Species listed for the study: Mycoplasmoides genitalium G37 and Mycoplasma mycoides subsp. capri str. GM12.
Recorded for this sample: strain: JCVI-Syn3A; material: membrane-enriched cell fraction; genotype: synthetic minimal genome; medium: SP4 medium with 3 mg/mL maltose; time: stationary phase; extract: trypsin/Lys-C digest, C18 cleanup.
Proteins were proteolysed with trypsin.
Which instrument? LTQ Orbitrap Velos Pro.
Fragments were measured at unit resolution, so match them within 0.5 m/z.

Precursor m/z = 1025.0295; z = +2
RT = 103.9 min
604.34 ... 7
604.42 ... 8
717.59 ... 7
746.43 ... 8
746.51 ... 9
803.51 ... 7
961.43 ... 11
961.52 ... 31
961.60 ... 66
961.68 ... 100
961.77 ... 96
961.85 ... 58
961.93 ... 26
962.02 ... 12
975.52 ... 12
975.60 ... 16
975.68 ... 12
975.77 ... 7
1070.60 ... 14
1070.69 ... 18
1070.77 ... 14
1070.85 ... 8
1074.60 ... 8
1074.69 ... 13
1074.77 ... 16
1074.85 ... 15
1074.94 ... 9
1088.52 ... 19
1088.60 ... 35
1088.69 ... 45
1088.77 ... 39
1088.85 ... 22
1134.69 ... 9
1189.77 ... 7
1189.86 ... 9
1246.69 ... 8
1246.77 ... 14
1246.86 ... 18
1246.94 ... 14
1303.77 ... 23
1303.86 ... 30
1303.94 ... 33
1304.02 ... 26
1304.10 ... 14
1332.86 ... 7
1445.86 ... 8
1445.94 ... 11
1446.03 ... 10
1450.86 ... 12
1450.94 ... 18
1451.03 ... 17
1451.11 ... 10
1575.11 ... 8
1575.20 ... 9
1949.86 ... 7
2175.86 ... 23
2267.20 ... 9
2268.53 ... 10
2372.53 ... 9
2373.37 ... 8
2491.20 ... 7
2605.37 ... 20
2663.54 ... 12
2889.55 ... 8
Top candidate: GLVAEEFGGDIPFIEGSAIK
Estimated confidence: 0.90
Modifications: none; Chemical formula: C94H145N21O30; Calculated monoisotopic mass: 2048.0466 Da; Precursor mass error: -1.1 ppm; Explained intensity: 28%; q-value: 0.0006; From protein: Translation initiation factor IF-2 (infB, Q6MTQ0)
Peaks accounted for: 961.68 is y9+ | 1088.69 is b11+ | 1303.94 is y13+ | 1070.69 is b11-H2O+ | 1246.86 is y12+ | 1450.94 is y14+ | 1074.77 is y10+ | 975.60 is b10+ | 1445.94 is b14+ | 746.51 is b7+ | 1189.86 is y11+ | 1575.20 is b15+ | 604.42 is y6+ | 1332.86 is b13+ | 803.51 is b8+ | 717.59 is y7+